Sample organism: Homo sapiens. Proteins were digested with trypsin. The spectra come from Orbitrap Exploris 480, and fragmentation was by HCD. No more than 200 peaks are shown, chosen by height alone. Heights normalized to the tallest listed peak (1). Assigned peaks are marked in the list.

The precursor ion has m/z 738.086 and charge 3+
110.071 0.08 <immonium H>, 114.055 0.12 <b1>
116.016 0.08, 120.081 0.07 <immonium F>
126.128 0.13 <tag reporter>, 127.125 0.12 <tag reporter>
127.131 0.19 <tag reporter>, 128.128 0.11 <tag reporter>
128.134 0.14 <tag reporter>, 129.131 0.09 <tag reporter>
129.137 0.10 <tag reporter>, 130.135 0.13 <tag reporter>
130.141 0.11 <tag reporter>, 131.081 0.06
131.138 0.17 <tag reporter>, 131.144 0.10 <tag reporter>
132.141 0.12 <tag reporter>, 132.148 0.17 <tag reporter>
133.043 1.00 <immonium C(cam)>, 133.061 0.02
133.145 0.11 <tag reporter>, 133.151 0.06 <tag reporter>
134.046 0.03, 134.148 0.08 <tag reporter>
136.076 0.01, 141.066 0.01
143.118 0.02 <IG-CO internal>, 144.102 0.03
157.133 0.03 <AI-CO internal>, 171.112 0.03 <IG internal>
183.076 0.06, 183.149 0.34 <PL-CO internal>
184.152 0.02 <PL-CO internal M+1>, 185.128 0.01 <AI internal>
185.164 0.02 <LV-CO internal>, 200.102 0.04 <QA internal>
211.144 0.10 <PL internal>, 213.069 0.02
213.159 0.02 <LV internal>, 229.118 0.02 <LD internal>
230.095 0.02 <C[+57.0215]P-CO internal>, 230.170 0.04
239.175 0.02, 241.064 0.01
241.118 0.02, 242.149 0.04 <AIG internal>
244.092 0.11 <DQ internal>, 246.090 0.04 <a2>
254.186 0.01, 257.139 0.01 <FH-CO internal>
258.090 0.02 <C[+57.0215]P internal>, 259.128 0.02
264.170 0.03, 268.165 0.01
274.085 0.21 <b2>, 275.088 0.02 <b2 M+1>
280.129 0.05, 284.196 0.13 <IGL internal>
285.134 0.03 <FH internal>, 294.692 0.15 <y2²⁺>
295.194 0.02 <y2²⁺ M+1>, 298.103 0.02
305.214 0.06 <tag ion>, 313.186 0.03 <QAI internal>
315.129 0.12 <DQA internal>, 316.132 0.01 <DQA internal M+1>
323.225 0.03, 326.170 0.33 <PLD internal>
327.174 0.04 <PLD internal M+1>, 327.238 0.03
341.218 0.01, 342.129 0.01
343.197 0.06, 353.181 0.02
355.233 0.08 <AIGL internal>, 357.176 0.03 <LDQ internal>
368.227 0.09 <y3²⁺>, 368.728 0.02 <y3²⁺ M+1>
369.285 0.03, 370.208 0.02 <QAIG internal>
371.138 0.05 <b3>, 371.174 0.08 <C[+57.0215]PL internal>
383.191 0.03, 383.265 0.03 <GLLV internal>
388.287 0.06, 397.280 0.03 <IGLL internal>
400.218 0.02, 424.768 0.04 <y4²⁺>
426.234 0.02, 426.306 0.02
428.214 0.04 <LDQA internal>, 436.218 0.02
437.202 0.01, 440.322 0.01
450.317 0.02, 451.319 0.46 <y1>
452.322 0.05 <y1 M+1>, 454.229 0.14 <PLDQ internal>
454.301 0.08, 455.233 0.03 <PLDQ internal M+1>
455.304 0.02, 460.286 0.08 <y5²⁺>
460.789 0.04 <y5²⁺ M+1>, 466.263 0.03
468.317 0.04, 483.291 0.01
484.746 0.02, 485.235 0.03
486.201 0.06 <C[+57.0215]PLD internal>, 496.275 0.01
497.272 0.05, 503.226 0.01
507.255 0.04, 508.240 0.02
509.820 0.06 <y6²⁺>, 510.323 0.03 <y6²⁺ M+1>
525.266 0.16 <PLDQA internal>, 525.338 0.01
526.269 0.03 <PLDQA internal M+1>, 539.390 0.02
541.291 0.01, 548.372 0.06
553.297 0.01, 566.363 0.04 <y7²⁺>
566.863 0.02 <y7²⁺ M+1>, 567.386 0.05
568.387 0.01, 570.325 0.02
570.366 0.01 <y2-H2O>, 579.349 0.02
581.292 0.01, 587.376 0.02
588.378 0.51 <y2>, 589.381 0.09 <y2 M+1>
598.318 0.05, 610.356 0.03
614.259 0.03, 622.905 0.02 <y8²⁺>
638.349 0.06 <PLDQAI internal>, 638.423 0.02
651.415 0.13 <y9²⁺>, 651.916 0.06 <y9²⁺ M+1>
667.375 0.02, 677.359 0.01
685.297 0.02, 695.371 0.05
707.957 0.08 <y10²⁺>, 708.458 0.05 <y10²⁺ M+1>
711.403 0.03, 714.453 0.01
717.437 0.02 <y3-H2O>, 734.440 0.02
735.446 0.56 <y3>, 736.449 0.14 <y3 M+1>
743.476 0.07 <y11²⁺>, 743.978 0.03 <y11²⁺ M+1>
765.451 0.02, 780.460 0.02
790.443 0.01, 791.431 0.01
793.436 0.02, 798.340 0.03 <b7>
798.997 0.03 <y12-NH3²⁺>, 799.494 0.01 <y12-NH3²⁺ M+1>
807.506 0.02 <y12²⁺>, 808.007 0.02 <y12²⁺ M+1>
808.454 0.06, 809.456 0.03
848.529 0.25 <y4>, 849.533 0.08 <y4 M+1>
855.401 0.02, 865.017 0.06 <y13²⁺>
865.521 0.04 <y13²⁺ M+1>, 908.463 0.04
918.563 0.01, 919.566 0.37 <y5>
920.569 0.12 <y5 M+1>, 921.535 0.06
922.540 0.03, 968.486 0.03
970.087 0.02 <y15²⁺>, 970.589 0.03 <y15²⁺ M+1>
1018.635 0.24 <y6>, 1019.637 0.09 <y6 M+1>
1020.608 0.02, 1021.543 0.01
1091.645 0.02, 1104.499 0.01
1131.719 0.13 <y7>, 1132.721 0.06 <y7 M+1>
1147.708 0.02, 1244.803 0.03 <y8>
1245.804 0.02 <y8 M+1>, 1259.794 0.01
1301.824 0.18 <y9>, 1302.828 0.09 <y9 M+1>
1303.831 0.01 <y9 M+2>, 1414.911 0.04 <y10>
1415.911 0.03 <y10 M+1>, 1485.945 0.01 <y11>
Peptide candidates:
* [+42.0106]-AC[+57.0215]PLDQAIGLLVAIFHK[+304.2071]: confident, 99%
Mods: acetylation on the N-terminus, carbamidomethylation on C2 and a TMTpro tag on K17
Chemical formula: C96[13C]7H167N23[15N]2O26S
Calculated mass: 2211.2410 Da
Bonds covered: 16 of 16
Measured neutral mass: 2211.236 Da
Residues whose order the peaks leave open: none